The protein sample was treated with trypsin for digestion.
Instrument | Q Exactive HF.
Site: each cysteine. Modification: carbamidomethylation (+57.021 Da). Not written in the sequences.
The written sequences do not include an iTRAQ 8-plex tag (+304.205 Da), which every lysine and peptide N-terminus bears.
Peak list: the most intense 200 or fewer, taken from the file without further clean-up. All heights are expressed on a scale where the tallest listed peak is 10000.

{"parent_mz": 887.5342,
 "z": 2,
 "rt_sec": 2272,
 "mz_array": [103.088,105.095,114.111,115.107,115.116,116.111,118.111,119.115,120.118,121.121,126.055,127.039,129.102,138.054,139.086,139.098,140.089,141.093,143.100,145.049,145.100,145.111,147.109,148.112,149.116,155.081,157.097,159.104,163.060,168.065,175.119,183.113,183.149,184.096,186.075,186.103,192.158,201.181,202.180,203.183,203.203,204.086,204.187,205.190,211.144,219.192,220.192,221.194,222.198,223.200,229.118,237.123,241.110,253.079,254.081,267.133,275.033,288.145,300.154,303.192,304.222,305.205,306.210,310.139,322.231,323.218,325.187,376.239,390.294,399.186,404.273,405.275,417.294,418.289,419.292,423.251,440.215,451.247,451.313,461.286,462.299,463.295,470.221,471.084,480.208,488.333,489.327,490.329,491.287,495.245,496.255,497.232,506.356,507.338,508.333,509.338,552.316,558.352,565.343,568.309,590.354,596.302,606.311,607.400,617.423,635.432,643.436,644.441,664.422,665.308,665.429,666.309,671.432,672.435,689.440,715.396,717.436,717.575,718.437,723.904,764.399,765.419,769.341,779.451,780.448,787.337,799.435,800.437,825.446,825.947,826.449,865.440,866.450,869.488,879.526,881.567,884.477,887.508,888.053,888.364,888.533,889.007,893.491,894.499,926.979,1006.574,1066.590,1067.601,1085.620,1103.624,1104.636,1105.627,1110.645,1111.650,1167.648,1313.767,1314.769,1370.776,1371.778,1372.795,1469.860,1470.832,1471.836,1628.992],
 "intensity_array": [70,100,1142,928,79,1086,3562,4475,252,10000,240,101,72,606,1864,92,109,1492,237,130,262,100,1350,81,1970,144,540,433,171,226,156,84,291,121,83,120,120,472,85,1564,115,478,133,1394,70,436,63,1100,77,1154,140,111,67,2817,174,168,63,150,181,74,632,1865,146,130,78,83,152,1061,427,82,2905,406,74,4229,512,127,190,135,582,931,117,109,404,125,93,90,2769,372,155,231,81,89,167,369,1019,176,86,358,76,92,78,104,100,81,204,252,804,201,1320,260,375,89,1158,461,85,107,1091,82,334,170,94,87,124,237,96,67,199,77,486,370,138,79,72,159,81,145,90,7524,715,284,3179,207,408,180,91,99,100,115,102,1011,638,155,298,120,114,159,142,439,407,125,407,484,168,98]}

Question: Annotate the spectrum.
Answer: [(451.313, "y1 +K"), (508.333, "y2 +G"), (607.400, "y3 +V"), (664.422, "y4 +G"), (779.451, "y5 +D"), (893.491, "y6 +N"), (1006.574, "y7 +I"), (1103.624, "y8 +P"), (552.316, "y8^2+"), (1313.767, "y10 +PI"), (1370.776, "y11 +G"), (404.273, "b1 +V"), (558.352, "b3 +GP"), (671.432, "b4 +I"), (881.567, "b6 +PI"), (1110.645, "b8 +ND"), (1167.648, "b9 +G"), (1085.620, "y8-18"), (643.436, "a4"), (497.232, "internal PINDG"), (114.111, "reporter ion"), (115.107, "reporter ion"), (115.116, "reporter ion"), (116.111, "reporter ion"), (118.111, "reporter ion"), (119.115, "reporter ion"), (120.118, "reporter ion"), (121.121, "reporter ion"), (405.275, "b1 13C"), (509.338, "y2 13C"), (644.441, "a4 13C"), (665.429, "y4 13C"), (672.435, "b4 13C"), (780.448, "y5 13C"), (894.499, "y6 13C"), (1104.636, "y8 13C"), (1111.650, "b8 13C"), (1314.769, "y10 13C"), (1371.778, "y11 13C")]

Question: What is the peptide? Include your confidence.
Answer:
1) VGPIPINDGVGK | 99%

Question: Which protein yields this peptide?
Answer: Alpha-mannosidase (C7M84_021358, A0A3R7QZR3), residues 738 to 749.